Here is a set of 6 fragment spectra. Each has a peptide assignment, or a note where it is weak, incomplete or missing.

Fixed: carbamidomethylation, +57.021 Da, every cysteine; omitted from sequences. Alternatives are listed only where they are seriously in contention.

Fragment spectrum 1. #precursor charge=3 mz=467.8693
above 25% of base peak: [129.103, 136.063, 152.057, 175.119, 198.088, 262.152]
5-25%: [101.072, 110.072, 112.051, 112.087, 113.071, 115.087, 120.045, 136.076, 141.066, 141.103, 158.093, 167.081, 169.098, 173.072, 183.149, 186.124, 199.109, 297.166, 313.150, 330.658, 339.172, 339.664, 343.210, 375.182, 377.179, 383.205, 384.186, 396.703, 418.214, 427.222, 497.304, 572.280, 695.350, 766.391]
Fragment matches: none made
Likeliest peptide: unassigned

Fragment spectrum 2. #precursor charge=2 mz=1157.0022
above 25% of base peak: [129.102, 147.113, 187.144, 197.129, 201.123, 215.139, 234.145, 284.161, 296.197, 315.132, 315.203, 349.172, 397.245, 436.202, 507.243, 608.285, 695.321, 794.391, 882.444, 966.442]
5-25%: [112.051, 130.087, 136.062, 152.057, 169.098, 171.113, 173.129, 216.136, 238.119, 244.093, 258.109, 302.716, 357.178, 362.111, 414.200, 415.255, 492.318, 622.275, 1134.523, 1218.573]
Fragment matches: none made
Likeliest peptide: unknown

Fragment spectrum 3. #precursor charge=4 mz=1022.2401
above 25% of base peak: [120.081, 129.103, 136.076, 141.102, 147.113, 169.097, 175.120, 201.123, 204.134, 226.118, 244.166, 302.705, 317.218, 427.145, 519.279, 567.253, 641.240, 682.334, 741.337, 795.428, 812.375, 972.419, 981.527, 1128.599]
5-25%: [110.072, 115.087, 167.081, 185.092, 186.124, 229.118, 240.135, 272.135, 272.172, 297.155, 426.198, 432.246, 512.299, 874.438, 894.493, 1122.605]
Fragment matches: none made
Likeliest peptide: no peptide assigned

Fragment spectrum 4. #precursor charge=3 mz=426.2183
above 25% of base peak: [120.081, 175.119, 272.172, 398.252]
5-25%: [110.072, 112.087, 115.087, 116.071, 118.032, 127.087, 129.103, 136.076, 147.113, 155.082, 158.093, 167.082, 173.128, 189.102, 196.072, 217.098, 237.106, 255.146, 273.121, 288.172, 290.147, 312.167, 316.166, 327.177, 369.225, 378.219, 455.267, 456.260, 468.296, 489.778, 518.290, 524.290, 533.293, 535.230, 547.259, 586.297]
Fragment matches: y1 +R = 175.119; y2 +P = 272.172; y3 +P = 369.225; y4 +S = 456.260; y1-NH3 = 158.093; y2-NH3 = 255.146; y9-H3PO4²⁺ = 489.778; y10-H3PO4²⁺ = 533.293; a2 = 173.128; Imm-R-NH3 = 112.087
Likeliest peptide: LSRS[Phospho]PSLSPPR
Estimated confidence: low, 60%
Close rivals: LSRSPS[Phospho]LSPPR, very low, 30%; LSRSPSLS[Phospho]PPR, very low, 5%

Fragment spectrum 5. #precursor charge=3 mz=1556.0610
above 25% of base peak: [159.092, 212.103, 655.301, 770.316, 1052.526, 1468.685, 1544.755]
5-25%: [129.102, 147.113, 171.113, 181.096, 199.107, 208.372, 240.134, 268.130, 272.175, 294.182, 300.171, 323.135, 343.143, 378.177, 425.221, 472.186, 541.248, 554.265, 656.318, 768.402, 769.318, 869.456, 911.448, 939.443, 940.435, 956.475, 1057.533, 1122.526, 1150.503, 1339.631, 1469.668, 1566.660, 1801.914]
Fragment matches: none made
Likeliest peptide: unassigned

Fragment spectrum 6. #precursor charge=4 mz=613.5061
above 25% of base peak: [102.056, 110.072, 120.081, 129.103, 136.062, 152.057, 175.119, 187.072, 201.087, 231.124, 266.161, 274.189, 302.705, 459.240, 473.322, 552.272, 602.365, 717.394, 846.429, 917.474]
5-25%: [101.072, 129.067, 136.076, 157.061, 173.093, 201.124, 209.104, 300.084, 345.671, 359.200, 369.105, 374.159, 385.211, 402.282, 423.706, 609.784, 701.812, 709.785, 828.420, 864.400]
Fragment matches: y1 +R = 175.119; y2 +V = 274.189; y3 +K = 402.282; y4 +A = 473.322; y5 +E = 602.365; y6 +D = 717.394; y6²⁺ = 359.200; y7 +E = 846.429; y8 +A = 917.474; y8²⁺ = 459.240; y10²⁺ +GE = 552.272; y11²⁺ +D = 609.784; b2 +KH = 266.161; b6²⁺ = 345.671; b8 +SS = 864.400; y7-H2O = 828.420; y13-H3PO4²⁺ = 701.812; b3-H2O = 385.211; int(AE-CO) = 173.093; int(GE) = 187.072; int(AE) = 201.087; int(HA) = 209.104; Imm-E = 102.056; Imm-H = 110.072
Likeliest peptide: KHHAESSSSS[Phospho]DDGEAEDEAKVR
Estimated confidence: low, 60%
Close rivals: KHHAESSSS[Phospho]SDDGEAEDEAKVR, very low, 20%; KHHAESS[Phospho]SSSDDGEAEDEAKVR, very low, 10%; KHHAESSS[Phospho]SSDDGEAEDEAKVR, very low, 5%

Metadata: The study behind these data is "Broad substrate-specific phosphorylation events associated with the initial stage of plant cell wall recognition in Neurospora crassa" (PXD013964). The sample material stems from Neurospora crassa. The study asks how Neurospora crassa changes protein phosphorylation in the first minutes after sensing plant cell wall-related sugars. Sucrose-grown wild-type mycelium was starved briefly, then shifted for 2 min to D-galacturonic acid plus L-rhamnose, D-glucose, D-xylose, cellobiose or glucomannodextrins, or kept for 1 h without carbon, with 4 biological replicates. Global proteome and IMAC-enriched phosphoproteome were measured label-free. The measurements were made on Q Exactive.